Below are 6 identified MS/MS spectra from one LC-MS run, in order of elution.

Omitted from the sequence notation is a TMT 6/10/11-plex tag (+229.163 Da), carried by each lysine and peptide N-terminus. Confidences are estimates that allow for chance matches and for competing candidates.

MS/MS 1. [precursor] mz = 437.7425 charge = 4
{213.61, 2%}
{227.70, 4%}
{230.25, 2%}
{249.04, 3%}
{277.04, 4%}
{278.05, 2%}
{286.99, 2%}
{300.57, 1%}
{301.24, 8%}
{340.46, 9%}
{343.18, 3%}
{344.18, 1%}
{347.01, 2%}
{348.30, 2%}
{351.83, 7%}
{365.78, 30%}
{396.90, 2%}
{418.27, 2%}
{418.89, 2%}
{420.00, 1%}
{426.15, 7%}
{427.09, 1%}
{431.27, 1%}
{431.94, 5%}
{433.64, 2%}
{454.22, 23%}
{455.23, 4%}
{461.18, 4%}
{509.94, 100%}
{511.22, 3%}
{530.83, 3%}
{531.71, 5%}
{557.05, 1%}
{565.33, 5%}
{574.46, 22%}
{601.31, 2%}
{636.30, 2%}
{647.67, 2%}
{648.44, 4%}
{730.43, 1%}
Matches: {"SHFEPERPYK": "99%"}
Formula: C75[13C]8H124N18[15N]2O21
Calculated mass: 1746.9459 Da
Precursor error: -2.9 ppm
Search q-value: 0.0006
Species: Homo sapiens
Measured neutral mass: 1746.941 Da
Matched peaks: {"509.94": "y6++", "365.78": "b4++", "454.22": "b2", "574.46": "y7++", "340.46": "y6+++", "301.24": "b3++", "455.23": "b2 isotope", "227.70": "b2++", "461.18": "y5++"}

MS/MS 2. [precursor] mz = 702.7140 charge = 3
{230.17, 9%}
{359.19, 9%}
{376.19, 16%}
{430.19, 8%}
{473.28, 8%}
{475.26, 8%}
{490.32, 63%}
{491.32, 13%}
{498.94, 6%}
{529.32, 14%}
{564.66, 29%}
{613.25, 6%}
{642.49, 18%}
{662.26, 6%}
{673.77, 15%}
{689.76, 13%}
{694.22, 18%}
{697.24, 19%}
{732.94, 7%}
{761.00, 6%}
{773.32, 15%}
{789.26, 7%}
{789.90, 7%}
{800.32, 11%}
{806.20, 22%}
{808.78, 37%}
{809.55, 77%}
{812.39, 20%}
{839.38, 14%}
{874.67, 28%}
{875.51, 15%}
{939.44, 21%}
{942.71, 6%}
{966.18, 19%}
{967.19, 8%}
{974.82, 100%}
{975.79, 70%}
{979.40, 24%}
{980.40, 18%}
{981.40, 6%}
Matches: {"EAVLSNQRPGYGDNK": "99%"}
Formula: C85[13C]8H150N24[15N]2O29
Calculated mass: 2105.1271 Da
Precursor error: -3.3 ppm
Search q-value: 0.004
Species: Homo sapiens
Measured neutral mass: 2105.120 Da
Matched peaks: {"490.32": "y2", "808.78": "b13++", "564.66": "b8++", "874.67": "y14++", "979.40": "y7", "642.49": "b4", "980.40": "y7 isotope", "376.19": "y1", "839.38": "y13++", "529.32": "b3", "491.32": "y2 isotope", "689.76": "y10++", "359.19": "b1", "430.19": "b2", "473.28": "y2-NH3", "789.90": "y12++", "732.94": "y11++", "662.26": "y4", "613.25": "b9++"}

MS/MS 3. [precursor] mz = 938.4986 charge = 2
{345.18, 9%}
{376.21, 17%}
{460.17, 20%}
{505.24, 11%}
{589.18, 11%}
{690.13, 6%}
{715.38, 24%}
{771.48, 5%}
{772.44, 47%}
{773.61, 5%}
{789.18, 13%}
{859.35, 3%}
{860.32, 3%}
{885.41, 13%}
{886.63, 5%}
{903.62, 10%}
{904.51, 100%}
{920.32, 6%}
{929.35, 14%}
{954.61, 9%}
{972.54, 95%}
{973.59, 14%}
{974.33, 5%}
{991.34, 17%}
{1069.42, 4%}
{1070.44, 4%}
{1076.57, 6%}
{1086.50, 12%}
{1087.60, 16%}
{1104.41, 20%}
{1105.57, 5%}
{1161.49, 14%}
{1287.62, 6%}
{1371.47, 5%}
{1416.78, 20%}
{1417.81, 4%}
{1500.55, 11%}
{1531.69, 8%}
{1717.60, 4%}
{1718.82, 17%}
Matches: {"DDETVDSLGPLEK": "99%"}
Formula: C75[13C]8H136N16[15N]2O30
Calculated mass: 1874.9879 Da
Precursor error: -2.8 ppm
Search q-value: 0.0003
Species: Homo sapiens
Measured neutral mass: 1874.983 Da
Matched peaks: {"904.51": "b6", "972.54": "y7", "772.44": "y5", "715.38": "y4", "460.17": "b2", "1104.41": "b8", "1416.78": "y11", "991.34": "b7", "376.21": "y1", "1087.60": "y8", "1161.49": "b9", "973.59": "y7 isotope", "929.35": "p-H2O++", "789.18": "b5", "885.41": "y6", "1086.50": "b8-H2O", "589.18": "b3", "1500.55": "b12", "505.24": "y2", "345.18": "b1", "1531.69": "y12", "1287.62": "y10", "690.13": "b4", "1076.57": "a8", "974.33": "b7-NH3", "771.48": "b5-H2O", "1371.47": "b11", "1105.57": "b8 isotope", "773.61": "y5 isotope", "1417.81": "y11 isotope", "1069.42": "y8-H2O"}

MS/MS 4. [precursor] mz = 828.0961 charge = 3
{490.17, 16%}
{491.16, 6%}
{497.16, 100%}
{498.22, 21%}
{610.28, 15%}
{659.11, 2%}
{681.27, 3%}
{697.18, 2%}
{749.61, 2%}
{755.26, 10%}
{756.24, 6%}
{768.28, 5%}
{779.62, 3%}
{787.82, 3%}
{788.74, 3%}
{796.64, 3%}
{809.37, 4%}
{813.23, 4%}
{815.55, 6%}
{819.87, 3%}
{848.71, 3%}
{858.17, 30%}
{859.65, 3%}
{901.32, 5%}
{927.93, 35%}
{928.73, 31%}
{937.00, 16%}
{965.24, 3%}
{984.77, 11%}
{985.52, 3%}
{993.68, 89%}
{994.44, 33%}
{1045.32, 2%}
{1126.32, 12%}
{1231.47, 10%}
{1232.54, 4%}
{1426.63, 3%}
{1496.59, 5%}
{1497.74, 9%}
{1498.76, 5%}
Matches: {"MEPPAPLSTSSTSQASALPPAGR": "90%"}
Formula: C103[13C]4H177N28[15N]O36S
Calculated mass: 2481.2736 Da
Precursor error: -2.9 ppm
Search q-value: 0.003
Species: Homo sapiens
Measured neutral mass: 2481.266 Da
Matched peaks: {"497.16": "y5", "993.68": "b18++", "927.93": "b17-H2O++", "858.17": "b15++", "498.22": "y5 isotope", "490.17": "b2", "937.00": "b17++", "610.28": "y6", "1126.32": "b21++", "984.77": "b18-H2O++ or b18-NH3++", "755.26": "b5", "1497.74": "b13-H2O", "491.16": "b2 isotope", "1498.76": "b13-H2O isotope", "901.32": "b16++", "768.28": "y8", "813.23": "b14-H2O++", "681.27": "y7"}

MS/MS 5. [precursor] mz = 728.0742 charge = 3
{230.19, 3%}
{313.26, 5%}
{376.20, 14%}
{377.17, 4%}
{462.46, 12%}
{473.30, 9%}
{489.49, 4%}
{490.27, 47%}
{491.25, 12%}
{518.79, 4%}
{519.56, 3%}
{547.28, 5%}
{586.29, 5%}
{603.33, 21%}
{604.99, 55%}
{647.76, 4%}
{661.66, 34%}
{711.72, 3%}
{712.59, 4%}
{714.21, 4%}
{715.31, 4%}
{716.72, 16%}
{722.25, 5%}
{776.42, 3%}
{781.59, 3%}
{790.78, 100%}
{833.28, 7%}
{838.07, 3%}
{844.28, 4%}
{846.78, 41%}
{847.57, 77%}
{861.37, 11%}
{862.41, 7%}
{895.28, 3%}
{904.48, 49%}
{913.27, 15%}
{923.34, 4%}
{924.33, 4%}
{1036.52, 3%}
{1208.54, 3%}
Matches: {"HSIQLDLGDLEELNK": "99%"}
Formula: C90[13C]8H162N22[15N]2O31
Calculated mass: 2181.2047 Da
Precursor error: -1.8 ppm
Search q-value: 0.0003
Species: Homo sapiens
Measured neutral mass: 2181.201 Da
Matched peaks: {"790.78": "b12++", "604.99": "b9++", "490.27": "y2", "846.78": "b13++", "661.66": "b10++", "603.33": "y3", "716.72": "b11-H2O++", "376.20": "y1", "462.46": "b6++", "491.25": "y2 isotope", "861.37": "y5", "473.30": "y2-NH3", "862.41": "y5 isotope", "722.25": "p-H2O+++", "586.29": "y3-NH3", "547.28": "b8++", "518.79": "b7++", "923.34": "b6", "377.17": "y1 isotope", "838.07": "b13-H2O++", "1036.52": "b7", "1208.54": "b9", "781.59": "b12-H2O++"}

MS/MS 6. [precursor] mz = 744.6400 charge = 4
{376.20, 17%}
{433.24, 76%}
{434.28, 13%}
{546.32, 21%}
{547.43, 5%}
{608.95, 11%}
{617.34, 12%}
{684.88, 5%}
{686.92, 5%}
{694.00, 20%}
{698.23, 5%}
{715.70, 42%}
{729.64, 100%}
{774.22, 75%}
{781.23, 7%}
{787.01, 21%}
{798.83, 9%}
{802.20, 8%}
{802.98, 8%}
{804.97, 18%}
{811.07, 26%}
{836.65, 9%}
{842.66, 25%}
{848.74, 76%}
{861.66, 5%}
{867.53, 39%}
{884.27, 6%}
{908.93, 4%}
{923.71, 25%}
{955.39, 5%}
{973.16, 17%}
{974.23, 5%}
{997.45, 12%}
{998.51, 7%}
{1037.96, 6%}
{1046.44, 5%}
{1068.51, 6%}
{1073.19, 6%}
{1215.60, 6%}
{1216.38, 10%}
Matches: {"SQDLDEELGSTAAGEIVEADVAIGK": "90%"}
Formula: C121[13C]8H213N29[15N]2O48
Calculated mass: 2974.5388 Da
Precursor error: -2.7 ppm
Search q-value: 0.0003
Species: Homo sapiens
Measured neutral mass: 2974.531 Da
Matched peaks: {"433.24": "y2", "774.22": "b13++", "715.70": "y12++", "923.71": "b16++", "546.32": "y3", "376.20": "y1", "973.16": "b17++", "434.28": "y2 isotope", "617.34": "y4", "608.95": "b9++", "1216.38": "b9", "802.20": "b14++", "1215.60": "b22++", "1073.19": "b19++", "1037.96": "b18++", "686.92": "y11++", "1046.44": "b7", "547.43": "y3 isotope", "908.93": "y17++"}

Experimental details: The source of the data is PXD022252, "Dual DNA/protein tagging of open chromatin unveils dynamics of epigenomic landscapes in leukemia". The sample under study is from Homo sapiens. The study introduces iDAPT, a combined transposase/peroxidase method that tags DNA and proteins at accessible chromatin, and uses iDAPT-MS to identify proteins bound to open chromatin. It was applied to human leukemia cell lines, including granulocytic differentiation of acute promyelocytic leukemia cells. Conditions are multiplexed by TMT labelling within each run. The sample: material: nuclear lysate; extract: streptavidin enrichment of biotin-tagged chromatin proteins. The digestion used trypsin. Fragment spectra were generated by CID and measured on LTQ Orbitrap. MS2 resolution: low (0.5 m/z tolerance).